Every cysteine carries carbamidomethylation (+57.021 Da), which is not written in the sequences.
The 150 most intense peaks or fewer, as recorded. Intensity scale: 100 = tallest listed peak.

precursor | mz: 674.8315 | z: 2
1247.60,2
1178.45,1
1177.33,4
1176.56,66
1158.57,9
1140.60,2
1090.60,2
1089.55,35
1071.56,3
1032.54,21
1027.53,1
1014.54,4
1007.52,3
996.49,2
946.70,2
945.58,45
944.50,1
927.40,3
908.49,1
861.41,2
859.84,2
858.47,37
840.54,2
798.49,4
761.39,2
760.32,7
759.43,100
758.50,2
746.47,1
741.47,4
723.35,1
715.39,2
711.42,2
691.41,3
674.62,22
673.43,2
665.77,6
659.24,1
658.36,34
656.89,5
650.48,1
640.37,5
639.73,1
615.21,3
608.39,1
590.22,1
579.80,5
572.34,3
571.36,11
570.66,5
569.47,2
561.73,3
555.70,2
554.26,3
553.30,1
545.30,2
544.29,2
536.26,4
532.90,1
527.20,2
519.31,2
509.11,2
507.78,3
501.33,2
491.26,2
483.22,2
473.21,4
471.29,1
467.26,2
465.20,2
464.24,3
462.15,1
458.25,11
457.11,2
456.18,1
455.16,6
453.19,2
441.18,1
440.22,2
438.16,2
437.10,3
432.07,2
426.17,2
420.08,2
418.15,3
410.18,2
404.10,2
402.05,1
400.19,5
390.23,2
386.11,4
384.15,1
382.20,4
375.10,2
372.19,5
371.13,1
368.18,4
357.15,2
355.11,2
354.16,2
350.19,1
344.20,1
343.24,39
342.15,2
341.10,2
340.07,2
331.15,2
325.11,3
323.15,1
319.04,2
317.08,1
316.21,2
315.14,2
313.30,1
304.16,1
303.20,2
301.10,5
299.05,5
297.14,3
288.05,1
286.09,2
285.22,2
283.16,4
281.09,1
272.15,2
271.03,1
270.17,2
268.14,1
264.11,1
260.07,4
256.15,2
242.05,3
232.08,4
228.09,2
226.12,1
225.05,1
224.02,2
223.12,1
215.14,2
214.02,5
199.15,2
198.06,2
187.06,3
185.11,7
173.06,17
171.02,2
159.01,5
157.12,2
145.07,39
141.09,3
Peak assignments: 185.11 -> y1 | 343.24 -> y3 | 458.25 -> y4 | 571.36 -> y5 | 658.36 -> y6 | 759.43 -> y7 | 858.47 -> y8 | 945.58 -> y9 | 1032.54 -> y10 | 1089.55 -> y11 | 1176.56 -> y12 | 173.06 -> b2 | 260.07 -> b3 | 691.41 -> b8 | 325.11 -> y3-H2O | 440.22 -> y4-H2O | 554.26 -> y5-NH3 | 640.37 -> y6-H2O | 741.47 -> y7-H2O | 840.54 -> y8-H2O | 927.40 -> y9-H2O | 1014.54 -> y10-H2O | 1071.56 -> y11-H2O | 1158.57 -> y12-H2O | 242.05 -> b3-H2O | 386.11 -> b5-H2O | 473.21 -> b6-H2O | 145.07 -> a2 | 232.08 -> a3 | 659.24 -> y6 iso1 | 946.70 -> y9 iso1 | 1090.60 -> y11 iso1
Proposed peptide: TASGSSVTSLDGTR[+10.0083]
Confidence in the match: 0.99
Elemental formula: C46[13C]6H91N13[15N]4O24
Monoisotopic mass: 1347.6506 Da
Matched intensity: 65%
Protein match: Protein NDRG1 (NDRG1, Q92597)
Location: 328-341
Organism: Homo sapiens

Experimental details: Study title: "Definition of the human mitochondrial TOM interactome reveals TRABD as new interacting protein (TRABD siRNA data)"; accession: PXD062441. Derived from Homo sapiens. Recorded for this sample: strain: HEK293 Flp-In T-REx; material: whole cell lysate; medium: SILAC DMEM high glucose with 10% dialyzed FBS; time: 72 h after siRNA transfection; silac mix: TRABD siRNA versus non-targeting siRNA. Proteins were digested with trypsin. The instrument in this experiment was Orbitrap Ascend; ions were fragmented by HCD. Low-resolution MS/MS; allow 0.5 m/z on fragment masses.